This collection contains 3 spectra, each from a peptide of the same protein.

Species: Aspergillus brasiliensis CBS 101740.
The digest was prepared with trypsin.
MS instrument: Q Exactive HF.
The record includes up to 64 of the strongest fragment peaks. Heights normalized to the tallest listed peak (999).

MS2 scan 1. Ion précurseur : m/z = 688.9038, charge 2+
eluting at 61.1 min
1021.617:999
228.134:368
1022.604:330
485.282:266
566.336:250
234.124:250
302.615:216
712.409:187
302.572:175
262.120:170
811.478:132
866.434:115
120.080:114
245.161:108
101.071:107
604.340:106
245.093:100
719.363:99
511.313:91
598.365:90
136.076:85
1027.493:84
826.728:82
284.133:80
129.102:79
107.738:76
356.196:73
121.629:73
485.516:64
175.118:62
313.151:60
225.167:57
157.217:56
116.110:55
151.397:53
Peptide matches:
* AGVQPLVNLPGVGR - 99%
Peaks accounted for: 101.071 = a2; 175.118 = y1; 228.134 = b3; 356.196 = b4; 485.282 = y5; 511.313 = y10^2+; 566.336 = b6; 598.365 = y6; 712.409 = y7; 811.478 = y8; 1021.617 = y10

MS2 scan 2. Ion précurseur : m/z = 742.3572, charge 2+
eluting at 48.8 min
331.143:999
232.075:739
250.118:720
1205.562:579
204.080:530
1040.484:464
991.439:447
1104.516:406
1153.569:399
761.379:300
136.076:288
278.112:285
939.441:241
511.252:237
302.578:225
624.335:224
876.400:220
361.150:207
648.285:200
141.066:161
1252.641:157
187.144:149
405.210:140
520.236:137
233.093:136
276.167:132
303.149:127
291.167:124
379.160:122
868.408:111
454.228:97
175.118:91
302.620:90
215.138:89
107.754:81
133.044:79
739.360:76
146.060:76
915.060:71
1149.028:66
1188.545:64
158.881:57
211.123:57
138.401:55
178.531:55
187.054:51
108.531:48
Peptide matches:
* C(cam)AVLTAEDLGYSGK - 99%
Peaks accounted for: 133.044 = a1; 136.076 = imm. Y; 187.144 = internal LT-28; 204.080 = a2; 215.138 = internal LT; 232.075 = b2; 291.167 = y3; 303.149 = a3; 331.143 = b3; 454.228 = y4; 511.252 = y5; 624.335 = y6; 739.360 = y7; 868.408 = y8; 939.441 = y9; 1040.484 = y10; 1153.569 = y11; 1252.641 = y12

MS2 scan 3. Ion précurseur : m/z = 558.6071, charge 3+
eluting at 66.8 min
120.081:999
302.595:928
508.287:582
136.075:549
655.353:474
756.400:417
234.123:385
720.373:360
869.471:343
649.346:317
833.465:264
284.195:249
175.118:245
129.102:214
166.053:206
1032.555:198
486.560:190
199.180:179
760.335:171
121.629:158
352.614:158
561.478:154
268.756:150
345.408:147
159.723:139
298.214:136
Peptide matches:
* NFQDHYLTFSVFR - 99%
Peaks accounted for: 120.081 = imm. F; 136.075 = imm. Y; 175.118 = y1; 234.123 = a2; 508.287 = y4; 655.353 = y5; 756.400 = y6; 869.471 = y7; 1032.555 = y8

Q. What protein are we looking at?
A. Glucose-methanol-choline oxidoreductase N-terminal domain-containing protein (ASPBRDRAFT_197368, A0A1L9UG76).

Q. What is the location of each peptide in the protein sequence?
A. AGVQPLVNLPGVGR (291-304), NFQDHYLTFSVFR (305-317), CAVLTAEDLGYSGK (633-646).

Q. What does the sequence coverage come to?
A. They account for 41 of the protein's 667 residues (6%).